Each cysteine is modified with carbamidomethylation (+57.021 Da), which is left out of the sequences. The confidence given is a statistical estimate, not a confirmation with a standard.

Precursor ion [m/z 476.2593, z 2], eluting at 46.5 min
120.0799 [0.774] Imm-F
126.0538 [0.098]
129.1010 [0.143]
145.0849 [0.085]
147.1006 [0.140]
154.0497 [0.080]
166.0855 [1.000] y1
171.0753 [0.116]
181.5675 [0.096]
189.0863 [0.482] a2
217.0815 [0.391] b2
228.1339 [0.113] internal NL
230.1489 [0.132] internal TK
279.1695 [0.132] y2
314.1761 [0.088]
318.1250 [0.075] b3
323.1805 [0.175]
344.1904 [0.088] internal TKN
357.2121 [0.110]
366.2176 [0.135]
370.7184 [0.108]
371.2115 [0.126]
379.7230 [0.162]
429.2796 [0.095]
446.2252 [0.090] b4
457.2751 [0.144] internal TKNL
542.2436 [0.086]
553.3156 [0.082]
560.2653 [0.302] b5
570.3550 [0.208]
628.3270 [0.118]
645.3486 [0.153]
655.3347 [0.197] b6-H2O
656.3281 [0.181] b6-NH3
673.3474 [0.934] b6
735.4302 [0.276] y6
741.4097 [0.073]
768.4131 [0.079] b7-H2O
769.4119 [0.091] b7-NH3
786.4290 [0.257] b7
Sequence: SETKNLLF
Certainty: 0.99
Runners-up: none
Modifications: none
Formula: C43H70N10O14
Monoisotopic mass: 950.5073 Da
Protein's organism: Homo sapiens
Observed mass: 950.504 Da
Order taken from the database: S1-E2

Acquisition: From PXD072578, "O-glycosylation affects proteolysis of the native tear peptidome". The sample material stems from Homo sapiens. Sample details: material: tear fluid; extract: endogenous peptides (10 kDa filtrate). The analysis was done without digesting the sample with a protease. The instrument in this experiment was Orbitrap Eclipse; ions were fragmented by HCD.